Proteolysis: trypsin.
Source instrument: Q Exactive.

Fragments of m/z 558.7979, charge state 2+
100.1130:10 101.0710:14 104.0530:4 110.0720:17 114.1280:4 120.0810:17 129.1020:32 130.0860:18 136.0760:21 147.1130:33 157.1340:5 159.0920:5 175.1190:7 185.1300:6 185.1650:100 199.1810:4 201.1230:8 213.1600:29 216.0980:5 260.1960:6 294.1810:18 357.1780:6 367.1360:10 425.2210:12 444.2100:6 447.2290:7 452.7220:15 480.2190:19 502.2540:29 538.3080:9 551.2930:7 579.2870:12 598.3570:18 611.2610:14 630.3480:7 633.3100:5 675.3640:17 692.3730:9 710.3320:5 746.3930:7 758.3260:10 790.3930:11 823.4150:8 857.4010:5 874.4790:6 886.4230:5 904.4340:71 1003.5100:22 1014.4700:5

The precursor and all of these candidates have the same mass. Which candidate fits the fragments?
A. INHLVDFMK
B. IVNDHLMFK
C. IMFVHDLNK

B. Totals of matched b and y ions: 5 for A, 14 for B and 3 for C.

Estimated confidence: 0.99
Peak labels: 147.1130 y1, 294.1810 y2, 425.2210 y3, 538.3080 y4, 675.3640 y5, 790.3930 y6, 904.4340 y7, 452.7220 y7++, 1003.5100 y8, 502.2540 y8++, 213.1600 b2, 579.2870 b5, 692.3730 b6, 823.4150 b7, 129.1020 y1-H2O, 130.0860 y1-NH3, 886.4230 y7-H2O, 444.2100 y7-NH3++, 185.1650 a2, 551.2930 a5, 367.1360 internal NDH, 480.2190 internal NDHL, 104.0530 imm(M), 110.0720 imm(H), 120.0810 imm(F)